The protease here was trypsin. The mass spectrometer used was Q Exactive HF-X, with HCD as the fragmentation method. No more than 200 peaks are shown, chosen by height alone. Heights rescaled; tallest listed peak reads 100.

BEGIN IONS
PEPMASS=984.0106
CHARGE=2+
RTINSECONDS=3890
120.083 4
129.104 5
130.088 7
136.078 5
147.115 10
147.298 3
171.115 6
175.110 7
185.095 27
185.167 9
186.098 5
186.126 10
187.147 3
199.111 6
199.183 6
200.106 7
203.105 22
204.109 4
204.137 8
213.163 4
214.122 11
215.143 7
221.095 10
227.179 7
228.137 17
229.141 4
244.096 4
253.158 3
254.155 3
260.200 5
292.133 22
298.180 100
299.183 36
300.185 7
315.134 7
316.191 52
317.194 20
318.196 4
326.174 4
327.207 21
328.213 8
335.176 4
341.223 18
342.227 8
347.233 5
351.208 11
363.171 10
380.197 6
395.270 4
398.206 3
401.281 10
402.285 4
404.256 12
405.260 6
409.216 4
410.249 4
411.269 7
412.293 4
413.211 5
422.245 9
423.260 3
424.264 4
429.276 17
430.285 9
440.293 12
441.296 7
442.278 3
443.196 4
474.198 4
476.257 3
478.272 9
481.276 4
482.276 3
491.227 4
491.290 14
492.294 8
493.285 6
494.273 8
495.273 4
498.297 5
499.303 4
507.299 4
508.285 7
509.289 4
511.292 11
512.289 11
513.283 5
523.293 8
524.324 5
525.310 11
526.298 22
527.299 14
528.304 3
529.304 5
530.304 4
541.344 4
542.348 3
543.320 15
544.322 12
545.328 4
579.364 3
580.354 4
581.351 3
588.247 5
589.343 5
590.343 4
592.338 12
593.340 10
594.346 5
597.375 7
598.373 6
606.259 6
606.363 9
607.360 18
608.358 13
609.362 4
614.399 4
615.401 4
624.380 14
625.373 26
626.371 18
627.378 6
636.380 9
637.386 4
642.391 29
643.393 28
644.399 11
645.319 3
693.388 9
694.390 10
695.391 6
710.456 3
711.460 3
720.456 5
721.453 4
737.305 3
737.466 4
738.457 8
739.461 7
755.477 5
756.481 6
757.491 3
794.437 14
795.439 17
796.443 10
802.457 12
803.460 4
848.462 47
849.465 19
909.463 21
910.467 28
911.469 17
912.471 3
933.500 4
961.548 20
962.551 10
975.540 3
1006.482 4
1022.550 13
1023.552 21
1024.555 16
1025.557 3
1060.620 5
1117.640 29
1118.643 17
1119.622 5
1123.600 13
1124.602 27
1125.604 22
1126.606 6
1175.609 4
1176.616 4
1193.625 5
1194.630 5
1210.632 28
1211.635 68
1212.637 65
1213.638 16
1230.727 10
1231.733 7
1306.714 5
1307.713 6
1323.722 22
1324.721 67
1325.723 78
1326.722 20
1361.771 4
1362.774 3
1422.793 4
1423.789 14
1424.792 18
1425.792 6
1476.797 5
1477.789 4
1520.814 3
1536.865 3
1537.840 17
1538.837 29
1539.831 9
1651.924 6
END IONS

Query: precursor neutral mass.
1966.007 Da, obtained as 2 × (m/z − 1.00728).

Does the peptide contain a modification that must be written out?
No, there is none to report.

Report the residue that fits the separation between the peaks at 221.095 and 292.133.
The distance between the peaks is 71.038, which fits the residue mass of alanine (A), 71.037.

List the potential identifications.
YGAAQDMLGVIPDLTAFGK - 0.99

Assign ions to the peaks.
imm F at 120.083; y1-H2O at 129.104; y1-NH3 at 130.088; imm Y at 136.078; y1 at 147.115; y2-H2O at 186.126; y2 at 204.137; b2 at 221.095; b3 at 292.133; a4 at 335.176; y3 at 351.208; b4 at 363.171; y4 at 422.245; y9(2+) at 481.276; b5 at 491.227; y5 at 523.293; b6-H2O at 588.247; b6 at 606.259; y6 at 636.380; y6 isotope at 637.386; b7 at 737.305; y8 at 848.462; y8 isotope at 849.465; y9 at 961.548; y9 isotope at 962.551; b10 at 1006.482; y10 at 1060.620; y11 at 1117.640; y11 isotope at 1118.643; y12 at 1230.727; y12 isotope at 1231.733; y13 at 1361.771; y13 isotope at 1362.774; y14 at 1476.797; y14 isotope at 1477.789
Further peaks fit a co-eluting peptide: TTLLNVLSTLDTTTSGSIK [z=2] - b2 at 203.105; y2 at 260.200; b3 at 316.191; y3 at 347.233; y4 at 404.256; b4 at 429.276; y5 at 491.290; b5 at 543.320; y6 at 592.338; b6 at 642.391; y7 at 693.388; b7 at 755.477; y8 at 794.437; y9 at 909.463; y10 at 1022.550; y11 at 1123.600; y12 at 1210.632; y13 at 1323.722; y14 at 1422.793